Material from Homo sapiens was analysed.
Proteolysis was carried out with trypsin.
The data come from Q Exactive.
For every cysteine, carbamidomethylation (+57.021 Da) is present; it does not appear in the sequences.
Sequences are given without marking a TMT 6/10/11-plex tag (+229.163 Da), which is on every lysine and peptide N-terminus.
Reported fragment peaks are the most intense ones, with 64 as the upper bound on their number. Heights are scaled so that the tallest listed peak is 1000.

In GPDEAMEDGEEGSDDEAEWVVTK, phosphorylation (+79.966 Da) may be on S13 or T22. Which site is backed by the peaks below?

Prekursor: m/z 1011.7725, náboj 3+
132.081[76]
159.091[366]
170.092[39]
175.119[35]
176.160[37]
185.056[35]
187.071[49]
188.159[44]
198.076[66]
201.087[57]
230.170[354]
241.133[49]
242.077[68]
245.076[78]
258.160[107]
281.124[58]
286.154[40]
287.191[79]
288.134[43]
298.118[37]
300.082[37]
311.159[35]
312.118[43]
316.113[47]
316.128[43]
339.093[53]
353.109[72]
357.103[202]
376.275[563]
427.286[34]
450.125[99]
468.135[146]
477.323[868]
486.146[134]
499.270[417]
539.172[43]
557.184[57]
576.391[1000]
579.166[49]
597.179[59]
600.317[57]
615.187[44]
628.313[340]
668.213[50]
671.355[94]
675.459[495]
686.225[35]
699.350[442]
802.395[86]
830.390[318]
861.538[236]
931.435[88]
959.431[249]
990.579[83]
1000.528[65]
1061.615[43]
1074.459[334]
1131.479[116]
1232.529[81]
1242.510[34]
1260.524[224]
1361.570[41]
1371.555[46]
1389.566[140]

S13 bears the modification, and the peptide is GPDEAMEDGEEGS(+79.97)DDEAEWVVTK. ion(s): y2 at 477.323, y3 at 576.391 and y4 at 675.459 | fits: S13 | does not fit: T22.

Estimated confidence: confident, 99%
Fragment matches: 159.091 is immonium W, 187.071 is internal GE, 201.087 is internal EA, 230.170 is tag ion, 245.076 is internal DE, 258.160 is internal WV-CO, 286.154 is internal WV, 287.191 is b1, 288.134 is internal EW-CO, 298.118 is internal EW-H2O, 316.113 is internal DEA, 316.128 is internal EW, 376.275 is y1, 477.323 is y2, 499.270 is b3, 576.391 is y3, 600.317 is a4, 628.313 is b4, 671.355 is a5, 675.459 is y4, 699.350 is b5, 802.395 is a6, 830.390 is b6, 861.538 is y5, 931.435 is y15-H3PO4²⁺, 959.431 is b7, 990.579 is y6, 1061.615 is y7, 1074.459 is b8, 1131.479 is b9, 1232.529 is a10, 1242.510 is b10-H2O, 1260.524 is b10, 1361.570 is a11, 1371.555 is b11-H2O, 1389.566 is b11